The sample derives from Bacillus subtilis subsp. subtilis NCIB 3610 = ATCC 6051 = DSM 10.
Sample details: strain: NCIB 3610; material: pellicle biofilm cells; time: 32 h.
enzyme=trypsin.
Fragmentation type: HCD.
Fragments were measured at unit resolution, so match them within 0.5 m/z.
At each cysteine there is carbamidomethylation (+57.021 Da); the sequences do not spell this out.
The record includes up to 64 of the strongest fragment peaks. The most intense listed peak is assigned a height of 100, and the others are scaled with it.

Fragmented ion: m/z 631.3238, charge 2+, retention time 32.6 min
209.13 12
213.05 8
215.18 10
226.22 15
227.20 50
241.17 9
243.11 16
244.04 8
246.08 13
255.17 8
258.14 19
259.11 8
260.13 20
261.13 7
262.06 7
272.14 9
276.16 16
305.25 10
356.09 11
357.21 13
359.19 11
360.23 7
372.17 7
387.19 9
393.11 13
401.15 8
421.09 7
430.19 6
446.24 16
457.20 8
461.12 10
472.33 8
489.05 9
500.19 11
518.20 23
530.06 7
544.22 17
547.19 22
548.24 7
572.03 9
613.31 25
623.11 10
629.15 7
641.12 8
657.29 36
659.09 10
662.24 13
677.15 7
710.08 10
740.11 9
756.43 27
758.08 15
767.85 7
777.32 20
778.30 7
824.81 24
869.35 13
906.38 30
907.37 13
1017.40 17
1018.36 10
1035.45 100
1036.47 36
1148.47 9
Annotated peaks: 272.14 (y2 +PR), 430.19 (y4 +GT), 544.22 (y5 +N), 657.29 (y6 +I), 756.43 (y7 +V), 869.35 (y8 +L), 393.11 (b3 +M[+15.9949]NM), 255.17 (y2-17), 356.09 (y3-17), 489.05 (b4-17)
Possible identities:
1. M[+15.9949]NMLVINGTPR (moderate)
2. MNM[+15.9949]LVINGTPR (very low)
The peaks do not settle the modification site.
Protein match: FMN-dependent NADPH-azoreductase (azr, O07529)
Position in protein: 1-11
Protein's organism: Bacillus subtilis
Observed mass: 1260.633 Da